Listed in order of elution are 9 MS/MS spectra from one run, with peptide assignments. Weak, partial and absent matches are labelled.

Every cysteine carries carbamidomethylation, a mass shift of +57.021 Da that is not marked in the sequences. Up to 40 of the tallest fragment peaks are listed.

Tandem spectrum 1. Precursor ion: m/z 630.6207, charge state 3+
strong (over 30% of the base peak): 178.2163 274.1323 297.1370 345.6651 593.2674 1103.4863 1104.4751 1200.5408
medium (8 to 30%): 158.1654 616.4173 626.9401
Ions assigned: 1200.5408: y11; 345.6651: b5^2
Likeliest peptide: ERFAWALAMAGEDFEF, 60% / none of these, 40%
Measured neutral mass: 1888.840 Da

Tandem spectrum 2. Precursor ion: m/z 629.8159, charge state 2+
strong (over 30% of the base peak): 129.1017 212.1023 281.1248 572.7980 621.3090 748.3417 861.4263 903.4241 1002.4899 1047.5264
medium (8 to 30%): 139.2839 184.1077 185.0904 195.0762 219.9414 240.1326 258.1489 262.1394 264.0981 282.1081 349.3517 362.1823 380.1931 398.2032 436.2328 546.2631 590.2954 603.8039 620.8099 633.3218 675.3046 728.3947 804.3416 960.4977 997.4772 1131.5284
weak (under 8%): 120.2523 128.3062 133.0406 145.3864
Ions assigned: 262.1394: y2; 633.3218: y5; 748.3417: y6; 861.4263: y7; 960.4977: y8; 1047.5264: y9; 572.7980: y10^2; 212.1023: b2; 398.2032: b4; 997.4772: b9; 195.0762: b2-17; 281.1248: b3-18; 282.1081: b3-17; 380.1931: b4-18; 184.1077: a2; 620.8099: p-18^2; 621.3090: p-17^2; 185.0904: int(PS)
Likeliest peptide: NPSVIDKQDKD, 99%
Measured neutral mass: 1257.617 Da

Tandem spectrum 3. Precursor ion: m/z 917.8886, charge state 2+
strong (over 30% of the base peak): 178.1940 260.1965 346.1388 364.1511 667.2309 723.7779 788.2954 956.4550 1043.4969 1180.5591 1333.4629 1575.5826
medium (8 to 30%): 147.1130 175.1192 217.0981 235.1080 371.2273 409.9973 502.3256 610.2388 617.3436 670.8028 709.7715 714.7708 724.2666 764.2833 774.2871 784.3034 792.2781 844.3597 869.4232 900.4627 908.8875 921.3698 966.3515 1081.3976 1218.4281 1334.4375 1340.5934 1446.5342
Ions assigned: 147.1130: y1; 260.1965: y2; 502.3256: y4; 617.3436: y5; 869.4232: y7; 956.4550: y8; 1043.4969: y9; 1180.5591: y10; 1340.5934: y11; 670.8028: y11^2; 844.3597: y14^2; 235.1080: b2; 364.1511: b3; 792.2781: b6; 966.3515: b8; 1218.4281: b10; 1333.4629: b11; 667.2309: b11^2; 1446.5342: b12; 723.7779: b12^2; 1575.5826: b13; 788.2954: b13^2; 371.2273: y3-18; 217.0981: b2-18; 346.1388: b3-18; 714.7708: b12-18^2; 764.2833: a6; 908.8875: p-18^2
Likeliest peptide: FSEMCHSSHDDLEIK, 99%
Measured neutral mass: 1833.763 Da

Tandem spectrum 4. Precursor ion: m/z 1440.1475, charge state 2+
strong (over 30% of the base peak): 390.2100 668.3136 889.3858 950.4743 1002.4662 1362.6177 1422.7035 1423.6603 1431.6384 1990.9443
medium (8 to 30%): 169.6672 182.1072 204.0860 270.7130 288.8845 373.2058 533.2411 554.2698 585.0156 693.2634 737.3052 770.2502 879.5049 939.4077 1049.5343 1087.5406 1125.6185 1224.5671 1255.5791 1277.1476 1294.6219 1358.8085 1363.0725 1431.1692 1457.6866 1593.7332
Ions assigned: 373.2058: y3; 533.2411: y4; 693.2634: y5; 889.3858: y7; 1002.4662: y8; 1593.7332: y12; 554.2698: b5; 668.3136: b6; 1423.6603: b12; 939.4077: b15^2; 1990.9443: b16; 1431.1692: p-18^2; 1431.6384: p-17^2
Likeliest peptide: VGPYHNPQETYHYYQLPVCCPEK, 90%
Measured neutral mass: 2878.280 Da

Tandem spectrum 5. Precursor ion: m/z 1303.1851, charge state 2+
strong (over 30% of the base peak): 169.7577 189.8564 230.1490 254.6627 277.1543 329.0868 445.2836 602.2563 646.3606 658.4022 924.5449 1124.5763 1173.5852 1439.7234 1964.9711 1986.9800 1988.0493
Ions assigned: 1439.7234: y13; 1986.9800: y18; 277.1543: b2; 924.5449: b8; 1173.5852: b21^2
Likeliest peptide: YLLTKPAHIESEGSGVCQLYVLK, 60% / none of these, 40%
Measured neutral mass: 2604.356 Da

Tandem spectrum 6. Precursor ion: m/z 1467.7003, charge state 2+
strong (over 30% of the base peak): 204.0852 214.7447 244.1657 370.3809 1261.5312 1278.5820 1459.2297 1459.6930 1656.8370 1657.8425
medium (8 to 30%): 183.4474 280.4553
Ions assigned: 244.1657: y2; 1656.8370: y15; 1278.5820: b12; 1261.5312: b12-17; 1657.8425: y15 13C
Likeliest peptide: QGKPQSATDYSDPDNVDDGLFIVDIPK, 60% / none of these, 40%
Measured neutral mass: 2933.386 Da

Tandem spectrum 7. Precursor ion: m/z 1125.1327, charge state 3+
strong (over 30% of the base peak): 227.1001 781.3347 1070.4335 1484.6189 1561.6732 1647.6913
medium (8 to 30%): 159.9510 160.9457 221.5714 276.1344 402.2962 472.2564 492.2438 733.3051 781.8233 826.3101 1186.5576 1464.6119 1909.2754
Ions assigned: 1070.4335: y9; 1464.6119: y13; 1561.6732: y14; 781.3347: y14^2; 826.3101: b6; 492.2438: int(PPPEA)
Likeliest peptide: CEYLMELM(ox)TPAACPEPPPEAPTEDDHDEL, 55% / none of these, 45%
Measured neutral mass: 3372.376 Da

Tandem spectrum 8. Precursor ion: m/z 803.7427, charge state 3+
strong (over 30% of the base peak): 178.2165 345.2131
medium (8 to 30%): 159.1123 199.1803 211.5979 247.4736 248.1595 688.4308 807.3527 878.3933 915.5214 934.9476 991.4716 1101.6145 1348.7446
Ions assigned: 248.1595: y2; 345.2131: y3; 915.5214: y8; 1101.6145: y10; 878.3933: b8; 991.4716: b9
Likeliest peptide: FTIADSDQLPGYSVETNILPTK, 90%
Measured neutral mass: 2408.206 Da

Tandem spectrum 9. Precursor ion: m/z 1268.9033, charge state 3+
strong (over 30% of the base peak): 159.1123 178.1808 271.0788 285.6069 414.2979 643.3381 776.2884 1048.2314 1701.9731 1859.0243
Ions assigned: 643.3381: y6; 776.2884: b7
Likeliest peptide: SMDEANQPLLTDQYQCYAEEYEKLQNPNQSVV, 60% / none of these, 40%
Measured neutral mass: 3803.688 Da

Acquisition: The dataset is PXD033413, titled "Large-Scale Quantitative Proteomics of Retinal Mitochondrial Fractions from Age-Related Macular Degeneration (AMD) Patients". The specimen is from Homo sapiens. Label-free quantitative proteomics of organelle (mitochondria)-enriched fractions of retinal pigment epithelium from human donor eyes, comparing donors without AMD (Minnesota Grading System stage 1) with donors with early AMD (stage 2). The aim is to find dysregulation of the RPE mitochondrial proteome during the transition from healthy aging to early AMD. Conditions of this sample: material: retinal pigment epithelium, organelle-enriched fraction; clinical group: early AMD (Minnesota Grading System stage 2). Proteins were proteolysed with trypsin. The mass spectrometer used for acquisition was Orbitrap Fusion Lumos.